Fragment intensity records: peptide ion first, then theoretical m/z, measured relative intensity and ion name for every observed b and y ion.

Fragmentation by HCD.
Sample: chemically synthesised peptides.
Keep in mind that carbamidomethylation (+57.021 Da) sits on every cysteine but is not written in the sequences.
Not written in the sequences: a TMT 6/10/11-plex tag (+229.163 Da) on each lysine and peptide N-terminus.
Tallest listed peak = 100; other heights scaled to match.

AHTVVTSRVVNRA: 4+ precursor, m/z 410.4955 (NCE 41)
219.637   45 <b2++>;
246.156   3 <y2>;
270.161   19 <b3++>;
301.207   100 <b1>;
319.695   5 <b4++>;
360.199   10 <y3>;
401.238   8 <y7++>;
438.266   63 <b2>;
451.762   25 <y8++>;
459.267   16 <y4>;
501.296   48 <y9++>;
539.314   10 <b3>;
550.830   15 <y10++>;
558.336   20 <y5>;
601.354   7 <y11++>;
697.409   6 <b11++>

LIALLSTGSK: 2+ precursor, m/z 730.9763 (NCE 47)
343.254   100 <b1>;
376.276   16 <y1>;
456.338   60 <b2>;
463.308   8 <y2>;
520.329   15 <y3>;
527.375   65 <b3>;
621.377   10 <y4>;
640.460   25 <b4>;
708.409   15 <y5>;
753.544   6 <b5>;
821.493   7 <y6>;
840.576   2 <b6>;
934.577   3 <y7>;
1005.614   4 <y8>;
1118.698   1 <y9>

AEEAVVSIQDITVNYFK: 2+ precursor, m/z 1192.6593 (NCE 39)
301.207   18 <b1>;
376.276   38 <y1>;
430.250   26 <b2>;
523.344   32 <y2>;
559.292   53 <b3>;
630.330   100 <b4>;
686.407   24 <y3>;
729.398   90 <b5>;
800.450   43 <y4>;
828.466   51 <b6>;
899.519   13 <y5>;
915.498   31 <b7>;
1000.567   20 <y6>;
1028.583   5 <b8>;
1113.651   13 <y7>;
1156.641   5 <b9>;
1228.677   7 <y8>;
1271.668   21 <b10>;
1356.736   10 <y9>;
1384.752   4 <b11>;
1556.852   9 <y11>

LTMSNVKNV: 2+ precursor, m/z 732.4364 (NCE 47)
343.254   100 <b1>;
444.302   84 <b2>;
575.342   41 <b3>;
589.387   34 <y3>;
616.875   2 <b7++>;
662.374   42 <b4>;
688.456   9 <y4>;
776.417   62 <b5>;
802.498   4 <y5>;
875.486   14 <b6>;
889.530   6 <y6>;
1020.571   3 <y7>;
1121.619   2 <y8>

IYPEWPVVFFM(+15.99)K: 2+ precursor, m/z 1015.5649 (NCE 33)
343.254   91 <b1>;
376.276   16 <y1>;
506.318   100 <b2>;
523.311   5 <y2>;
556.822   2 <y7++>;
603.370   2 <b3>;
649.862   2 <y8++>;
670.380   7 <y3>;
732.413   23 <b4>;
762.910   1 <y10++>;
817.448   8 <y4>;
844.441   3 <y11++>;
916.516   4 <y5>;
918.492   20 <b5>;
1112.638   13 <y7>;
1114.613   4 <b7>;
1213.682   4 <b8>;
1298.717   3 <y8>;
1360.750   2 <b9>;
1507.819   1 <b10>;
1524.812   7 <y10>;
1687.876   2 <y11>

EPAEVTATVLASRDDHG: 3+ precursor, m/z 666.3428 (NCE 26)
213.098   26 <y2>;
328.125   31 <y3>;
359.213   26 <b1>;
435.707   22 <y8++>;
656.345   67 <b4>;
686.285   33 <y6>;
755.414   42 <b5>;
757.322   72 <y7>;
777.938   25 <b13++>;
835.452   56 <b14++>;
870.406   100 <y8>;
892.965   74 <b15++>;
969.475   21 <y9>;
1070.522   26 <y10>;
1127.615   20 <b9>

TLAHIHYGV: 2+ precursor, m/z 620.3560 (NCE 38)
175.108   2 <y2>;
326.703   45 <b4++>;
331.218   7 <b1>;
338.171   5 <y3>;
383.245   7 <b5++>;
444.302   14 <b2>;
451.774   29 <b6++>;
475.230   19 <y4>;
515.339   62 <b3>;
533.306   5 <b7++>;
561.817   4 <b8++>;
652.398   100 <b4>;
765.482   52 <b5>;
902.541   2 <b6>

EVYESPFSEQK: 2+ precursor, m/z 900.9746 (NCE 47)
359.213   100 <b1>;
376.276   13 <y1>;
458.281   38 <b2>;
504.334   7 <y2>;
621.345   15 <b3>;
633.377   2 <y3>;
720.409   3 <y4>;
750.387   11 <b4>;
837.419   4 <b5>;
964.530   2 <y6>

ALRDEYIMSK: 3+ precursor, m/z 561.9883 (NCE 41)
285.700   12 <b3++>;
301.207   23 <b1>;
343.213   48 <b4++>;
376.276   64 <y1>;
407.735   54 <b5++>;
414.291   23 <b2>;
463.308   91 <y2>;
489.266   56 <b6++>;
545.808   19 <b7++>;
570.393   4 <b3>;
594.348   100 <y3>;
611.329   11 <b8++>;
635.837   3 <y8++>;
685.419   9 <b4>;
707.432   31 <y4>;
814.462   20 <b5>;
870.496   13 <y5>;
977.525   16 <b6>;
999.538   6 <y6>;
1090.609   9 <b7>;
1114.565   6 <y7>;
1221.650   4 <b8>;
1308.682   5 <b9>

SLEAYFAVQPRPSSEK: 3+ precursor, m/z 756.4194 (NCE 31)
317.202   29 <b1>;
376.276   58 <y1>;
388.721   10 <y5++>;
430.286   23 <b2>;
505.318   16 <y2>;
515.298   32 <y7++>;
559.329   55 <b3>;
579.327   13 <y8++>;
592.350   10 <y3>;
628.862   13 <y9++>;
630.366   35 <b4>;
664.380   16 <y10++>;
679.382   6 <y4>;
737.914   35 <y11++>;
746.411   77 <b11++>;
776.435   94 <y5>;
793.429   58 <b5>;
819.446   39 <y12++>;
838.454   6 <b13++>;
854.965   100 <y13++>;
881.970   6 <b14++>;
919.486   61 <y14++>;
940.498   35 <b6>;
946.491   35 <b15++>;
976.028   74 <y15++>;
1011.535   68 <b7>;
1029.589   13 <y7>;
1110.603   42 <b8>;
1157.648   13 <y8>;
1238.662   42 <b9>;
1474.822   6 <y11>